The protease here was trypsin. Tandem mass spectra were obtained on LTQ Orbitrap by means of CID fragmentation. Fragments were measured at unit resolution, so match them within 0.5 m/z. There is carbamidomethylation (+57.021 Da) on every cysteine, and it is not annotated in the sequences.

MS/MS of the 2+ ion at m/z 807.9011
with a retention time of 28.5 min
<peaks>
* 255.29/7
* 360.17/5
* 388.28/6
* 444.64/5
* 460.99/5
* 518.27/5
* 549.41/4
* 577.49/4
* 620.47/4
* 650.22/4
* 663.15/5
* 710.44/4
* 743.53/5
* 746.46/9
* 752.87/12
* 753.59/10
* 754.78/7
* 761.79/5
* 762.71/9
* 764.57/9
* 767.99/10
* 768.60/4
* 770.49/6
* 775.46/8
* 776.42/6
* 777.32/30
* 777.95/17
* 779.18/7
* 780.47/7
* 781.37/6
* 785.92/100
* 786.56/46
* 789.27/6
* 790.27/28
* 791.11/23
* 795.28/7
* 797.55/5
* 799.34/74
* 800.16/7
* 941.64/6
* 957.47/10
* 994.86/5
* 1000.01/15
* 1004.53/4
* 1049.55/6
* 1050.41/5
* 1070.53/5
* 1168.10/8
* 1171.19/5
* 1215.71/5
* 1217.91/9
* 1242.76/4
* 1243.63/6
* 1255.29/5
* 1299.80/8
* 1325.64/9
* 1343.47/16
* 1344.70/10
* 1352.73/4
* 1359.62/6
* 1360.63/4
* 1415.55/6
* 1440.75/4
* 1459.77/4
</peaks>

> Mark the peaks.
1049.55 y9+
1359.62 y11+ +FY
797.55 b6+
957.47 b7+ +C
1070.53 b8+ +L
1242.76 b10+ +TA
1343.47 b11+ +T
255.29 y2-NH3+
549.41 b4-NH3+
620.47 b5-NH3+
780.47 b6-NH3+
1325.64 b11-H2O+
1050.41 y9+ isotope
1360.63 y11+ isotope

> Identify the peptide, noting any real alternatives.
RVFYACCLTATPR
Probability: 99%